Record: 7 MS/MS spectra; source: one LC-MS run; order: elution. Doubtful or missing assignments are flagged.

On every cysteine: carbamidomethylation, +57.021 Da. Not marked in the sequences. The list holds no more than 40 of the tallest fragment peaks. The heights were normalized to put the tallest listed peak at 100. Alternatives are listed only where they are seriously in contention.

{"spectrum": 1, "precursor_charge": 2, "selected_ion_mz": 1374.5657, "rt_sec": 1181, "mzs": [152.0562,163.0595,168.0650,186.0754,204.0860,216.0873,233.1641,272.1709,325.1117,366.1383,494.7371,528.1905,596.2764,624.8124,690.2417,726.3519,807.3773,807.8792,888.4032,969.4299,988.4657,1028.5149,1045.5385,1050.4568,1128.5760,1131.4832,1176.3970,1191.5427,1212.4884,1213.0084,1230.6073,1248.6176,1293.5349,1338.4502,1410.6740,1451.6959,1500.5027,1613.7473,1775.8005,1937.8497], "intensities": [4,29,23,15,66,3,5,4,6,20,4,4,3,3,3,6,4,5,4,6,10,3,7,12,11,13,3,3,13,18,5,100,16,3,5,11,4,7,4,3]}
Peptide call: no peptide assigned

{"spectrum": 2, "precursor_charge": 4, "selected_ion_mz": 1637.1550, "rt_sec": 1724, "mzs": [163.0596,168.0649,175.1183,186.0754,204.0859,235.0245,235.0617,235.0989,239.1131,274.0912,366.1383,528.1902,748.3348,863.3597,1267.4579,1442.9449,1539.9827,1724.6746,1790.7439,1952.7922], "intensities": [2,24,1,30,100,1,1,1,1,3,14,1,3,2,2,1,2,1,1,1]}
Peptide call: unknown

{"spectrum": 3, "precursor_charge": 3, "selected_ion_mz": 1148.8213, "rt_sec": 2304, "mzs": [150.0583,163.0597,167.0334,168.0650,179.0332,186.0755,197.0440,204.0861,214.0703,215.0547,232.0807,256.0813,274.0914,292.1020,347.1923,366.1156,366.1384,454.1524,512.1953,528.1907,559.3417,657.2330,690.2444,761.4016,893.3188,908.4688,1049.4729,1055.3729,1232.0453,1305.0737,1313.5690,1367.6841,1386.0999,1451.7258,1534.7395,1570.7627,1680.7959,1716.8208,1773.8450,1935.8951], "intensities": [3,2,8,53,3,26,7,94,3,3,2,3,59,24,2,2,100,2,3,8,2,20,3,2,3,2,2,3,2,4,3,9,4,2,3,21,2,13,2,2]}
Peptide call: NMTLFSDLVAEK carrying about 2077 Da of N-glycan of unsettled composition, probability 90%
Peak assignments: 168.0650 [HexNAc-2H2O oxonium], 186.0755 [HexNAc-H2O oxonium], 204.0861 [HexNAc oxonium], 347.1923 [y3], 366.1384 [HexHexNAc oxonium], 512.1953 [HexHexNAcFuc oxonium], 528.1907 [Hex2HexNAc oxonium], 559.3417 [y5], 761.4016 [y7], 908.4688 [y8], 1049.4729 [Y4^2+], 1367.6841 [Y0], 1570.7627 [Y1], 1716.8208 [Y1+Fuc], 1773.8450 [Y2], 1935.8951 [Y3]

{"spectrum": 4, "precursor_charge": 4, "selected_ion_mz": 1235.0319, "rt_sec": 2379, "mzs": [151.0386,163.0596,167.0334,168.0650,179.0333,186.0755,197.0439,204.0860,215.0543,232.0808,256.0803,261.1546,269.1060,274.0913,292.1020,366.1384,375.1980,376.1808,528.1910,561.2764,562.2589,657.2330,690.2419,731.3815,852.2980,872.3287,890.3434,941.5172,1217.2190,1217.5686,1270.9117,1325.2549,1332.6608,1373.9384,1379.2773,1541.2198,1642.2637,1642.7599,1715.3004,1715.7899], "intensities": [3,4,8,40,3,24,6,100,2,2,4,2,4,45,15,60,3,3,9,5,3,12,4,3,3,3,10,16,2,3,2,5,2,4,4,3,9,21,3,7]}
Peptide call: MHYDQSQPPYYN[+1856.6556]VTAMNVPIAVWNGGK, probability 90%
Peak assignments: 168.0650 [HexNAc-2H2O oxonium], 186.0755 [HexNAc-H2O oxonium], 204.0860 [HexNAc oxonium], 261.1546 [y3], 269.1060 [b2], 274.0913 [NeuAc-H2O oxonium], 292.1020 [NeuAc oxonium], 366.1384 [HexHexNAc oxonium], 375.1980 [y4], 528.1910 [Hex2HexNAc oxonium], 561.2764 [y5], 657.2330 [HexHexNAcNeuAc oxonium], 731.3815 [y7], 872.3287 [b7-H2O], 890.3434 [b7], 941.5172 [y9], 1270.9117 [Y4^3+], 1642.2637 [Y1^2+], 1642.7599 [Y1^2+ 13C], 1715.3004 [Y1+Fuc^2+], 1715.7899 [Y1+Fuc^2+ 13C]

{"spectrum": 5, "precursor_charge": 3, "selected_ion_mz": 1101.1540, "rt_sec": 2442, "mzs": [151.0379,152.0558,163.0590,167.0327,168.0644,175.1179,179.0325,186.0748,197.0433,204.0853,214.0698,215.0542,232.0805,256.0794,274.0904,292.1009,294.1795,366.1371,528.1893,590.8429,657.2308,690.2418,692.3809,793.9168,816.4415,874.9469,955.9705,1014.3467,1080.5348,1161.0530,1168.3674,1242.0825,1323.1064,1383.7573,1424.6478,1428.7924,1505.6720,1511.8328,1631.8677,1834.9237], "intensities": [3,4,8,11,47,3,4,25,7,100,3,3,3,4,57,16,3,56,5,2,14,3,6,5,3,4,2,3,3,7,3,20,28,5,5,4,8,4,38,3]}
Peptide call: unidentified

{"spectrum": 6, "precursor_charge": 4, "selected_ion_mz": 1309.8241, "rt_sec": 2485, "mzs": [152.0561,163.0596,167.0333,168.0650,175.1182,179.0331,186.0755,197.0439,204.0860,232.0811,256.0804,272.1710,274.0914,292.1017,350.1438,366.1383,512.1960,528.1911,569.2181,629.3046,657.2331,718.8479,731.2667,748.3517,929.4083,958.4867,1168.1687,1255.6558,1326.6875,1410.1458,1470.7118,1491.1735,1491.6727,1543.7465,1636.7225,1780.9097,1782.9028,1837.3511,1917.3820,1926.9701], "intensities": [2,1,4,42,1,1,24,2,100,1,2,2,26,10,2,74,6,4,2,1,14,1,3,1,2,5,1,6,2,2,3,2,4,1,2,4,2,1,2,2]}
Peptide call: NPNNDQVFPNGTLAPSIPIWGGSWR plus an N-glycan near 2499 Da; its composition is open, probability 90%
Peak assignments: 168.0650 [HexNAc-2H2O oxonium], 175.1182 [y1], 186.0755 [HexNAc-H2O oxonium], 204.0860 [HexNAc oxonium], 366.1383 [HexHexNAc oxonium], 512.1960 [HexHexNAcFuc oxonium], 528.1911 [Hex2HexNAc oxonium], 748.3517 [y6], 929.4083 [b8], 958.4867 [y8], 1255.6558 [y11], 1326.6875 [y12], 1470.7118 [Y1^2+], 1543.7465 [Y1+Fuc^2+]

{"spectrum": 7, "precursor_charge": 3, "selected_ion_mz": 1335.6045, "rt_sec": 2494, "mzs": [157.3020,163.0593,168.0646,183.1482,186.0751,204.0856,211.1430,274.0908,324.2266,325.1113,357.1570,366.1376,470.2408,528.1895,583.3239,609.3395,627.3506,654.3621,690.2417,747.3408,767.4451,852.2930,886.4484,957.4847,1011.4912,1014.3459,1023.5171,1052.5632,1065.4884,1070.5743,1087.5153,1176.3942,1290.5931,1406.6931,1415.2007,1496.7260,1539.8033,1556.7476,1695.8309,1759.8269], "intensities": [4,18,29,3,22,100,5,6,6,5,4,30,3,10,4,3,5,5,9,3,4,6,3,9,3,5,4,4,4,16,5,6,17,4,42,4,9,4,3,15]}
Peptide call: MATPLLMQALPMGALPQGPM[+15.9949]QNATK, glycosylated (about 1378 Da of glycan, composition uncertain), probability 90%
Peak assignments: 168.0646 [HexNAc-2H2O oxonium], 183.1482 [internal-PL-CO], 186.0751 [HexNAc-H2O oxonium], 204.0856 [HexNAc oxonium], 211.1430 [internal-PL], 324.2266 [internal-PLL], 357.1570 [internal-PMGA], 366.1376 [HexHexNAc oxonium], 470.2408 [internal-PMGAL], 528.1895 [Hex2HexNAc oxonium], 583.3239 [internal-PLLMQ], 609.3395 [b6-H2O], 627.3506 [b6], 654.3621 [internal-PLLMQA], 886.4484 [b8], 957.4847 [b9], 1011.4912 [Y2^3+], 1023.5171 [y10-CH4SO], 1052.5632 [b10-H2O], 1070.5743 [b10], 1087.5153 [y10], 1415.2007 [Y1^2+], 1539.8033 [b15], 1556.7476 [y15], 1759.8269 [Y5^2+]

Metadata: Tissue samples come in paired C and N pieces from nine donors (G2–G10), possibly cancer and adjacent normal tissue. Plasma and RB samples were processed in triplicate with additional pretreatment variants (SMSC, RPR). The proteins had been digested by trypsin. Ion dissociation was performed by HCD.